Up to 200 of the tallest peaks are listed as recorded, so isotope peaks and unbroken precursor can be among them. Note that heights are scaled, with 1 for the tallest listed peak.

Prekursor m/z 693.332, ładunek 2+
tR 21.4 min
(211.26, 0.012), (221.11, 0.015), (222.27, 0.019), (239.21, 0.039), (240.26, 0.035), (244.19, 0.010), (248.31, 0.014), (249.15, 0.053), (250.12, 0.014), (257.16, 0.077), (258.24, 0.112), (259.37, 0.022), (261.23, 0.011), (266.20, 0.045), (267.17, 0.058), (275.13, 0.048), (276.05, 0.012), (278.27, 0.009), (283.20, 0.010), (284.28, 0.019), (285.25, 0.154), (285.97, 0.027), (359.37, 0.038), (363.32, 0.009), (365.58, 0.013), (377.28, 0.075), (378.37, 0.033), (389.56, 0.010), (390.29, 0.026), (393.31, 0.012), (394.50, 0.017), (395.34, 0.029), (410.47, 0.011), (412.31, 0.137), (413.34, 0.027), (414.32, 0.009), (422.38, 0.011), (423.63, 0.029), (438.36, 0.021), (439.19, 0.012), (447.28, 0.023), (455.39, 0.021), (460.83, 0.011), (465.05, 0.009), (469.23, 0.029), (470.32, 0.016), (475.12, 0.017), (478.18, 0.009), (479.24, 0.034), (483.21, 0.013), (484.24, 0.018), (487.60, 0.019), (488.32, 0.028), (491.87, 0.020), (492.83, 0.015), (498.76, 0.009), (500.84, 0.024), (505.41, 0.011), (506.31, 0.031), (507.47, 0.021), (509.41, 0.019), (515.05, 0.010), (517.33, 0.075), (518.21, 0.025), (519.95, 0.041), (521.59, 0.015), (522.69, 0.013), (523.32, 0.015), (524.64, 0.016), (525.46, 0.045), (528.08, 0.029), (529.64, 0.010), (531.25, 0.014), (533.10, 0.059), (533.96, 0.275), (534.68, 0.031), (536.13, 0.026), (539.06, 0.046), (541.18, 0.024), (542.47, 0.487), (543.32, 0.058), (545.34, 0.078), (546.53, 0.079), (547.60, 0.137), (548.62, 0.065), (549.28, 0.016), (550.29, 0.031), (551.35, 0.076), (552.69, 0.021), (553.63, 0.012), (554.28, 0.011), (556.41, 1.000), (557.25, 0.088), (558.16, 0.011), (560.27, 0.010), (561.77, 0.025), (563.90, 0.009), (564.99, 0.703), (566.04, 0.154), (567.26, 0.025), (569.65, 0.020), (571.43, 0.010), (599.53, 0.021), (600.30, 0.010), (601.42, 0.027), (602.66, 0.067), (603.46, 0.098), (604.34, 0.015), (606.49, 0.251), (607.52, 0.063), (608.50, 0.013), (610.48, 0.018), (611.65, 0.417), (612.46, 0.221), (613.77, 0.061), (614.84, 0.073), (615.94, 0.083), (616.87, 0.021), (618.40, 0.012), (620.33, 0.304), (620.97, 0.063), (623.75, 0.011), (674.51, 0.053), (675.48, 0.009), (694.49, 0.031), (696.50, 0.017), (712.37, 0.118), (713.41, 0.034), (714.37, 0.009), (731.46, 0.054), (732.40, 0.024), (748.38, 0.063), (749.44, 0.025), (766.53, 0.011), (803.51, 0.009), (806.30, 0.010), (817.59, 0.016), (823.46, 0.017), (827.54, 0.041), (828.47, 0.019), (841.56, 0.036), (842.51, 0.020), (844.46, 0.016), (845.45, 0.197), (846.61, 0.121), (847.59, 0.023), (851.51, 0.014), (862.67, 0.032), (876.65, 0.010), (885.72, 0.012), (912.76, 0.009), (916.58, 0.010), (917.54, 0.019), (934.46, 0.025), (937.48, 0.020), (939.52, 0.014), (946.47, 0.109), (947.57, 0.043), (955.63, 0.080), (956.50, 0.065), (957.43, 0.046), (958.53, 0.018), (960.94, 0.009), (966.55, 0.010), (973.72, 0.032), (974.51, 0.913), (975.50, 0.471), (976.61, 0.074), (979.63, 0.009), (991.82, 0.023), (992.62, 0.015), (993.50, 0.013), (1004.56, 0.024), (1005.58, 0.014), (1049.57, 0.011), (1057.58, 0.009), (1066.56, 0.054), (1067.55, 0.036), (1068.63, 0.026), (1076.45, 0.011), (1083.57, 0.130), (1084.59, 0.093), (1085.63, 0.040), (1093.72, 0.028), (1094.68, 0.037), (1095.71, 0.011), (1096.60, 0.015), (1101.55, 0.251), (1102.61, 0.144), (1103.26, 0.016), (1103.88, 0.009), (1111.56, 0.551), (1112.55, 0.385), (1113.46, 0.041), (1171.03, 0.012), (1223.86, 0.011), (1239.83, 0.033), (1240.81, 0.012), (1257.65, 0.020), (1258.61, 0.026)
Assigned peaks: {"275.13": "y2", "412.31": "y3", "712.37": "y6", "1004.56": "y8", "1101.55": "y9", "285.25": "b3", "545.34": "b5", "674.51": "b6", "731.46": "b7", "845.45": "b8", "974.51": "b9", "1111.56": "b10", "556.41": "b10 2+", "258.24": "y2-NH3", "542.47": "y9-H2O 2+", "267.17": "b3-H2O", "517.33": "a5", "946.47": "a9", "620.33": "b11 2+ or y10-H2O 2+", "1083.57": "y9-H2O or a10", "413.34": "y3 iso1", "675.48": "b6 iso1", "732.40": "b7 iso1", "846.61": "b8 iso1", "975.50": "b9 iso1", "1005.58": "y8 iso1", "1102.61": "y9 iso1", "1112.55": "b10 iso1"}
Top candidate: GARPYEGNEHQK (prob. 0.99)
Chemical formula: C58H88N20O20
Bonds covered: 8 of 11
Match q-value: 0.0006
Observed mass: 1384.649 Da

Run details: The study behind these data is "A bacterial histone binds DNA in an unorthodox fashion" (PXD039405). Sample conditions: organism: Bdellovibrio bacteriovorus; material: cells; extract: sucrose gradient top fraction (soluble cytosolic proteins); method: LTQ Orbitrap Velos, CID, 120 min stepped gradient. Enzyme: trypsin. Note that fragmentation was by CID. The fragment scans are low resolution (about ±0.5 m/z).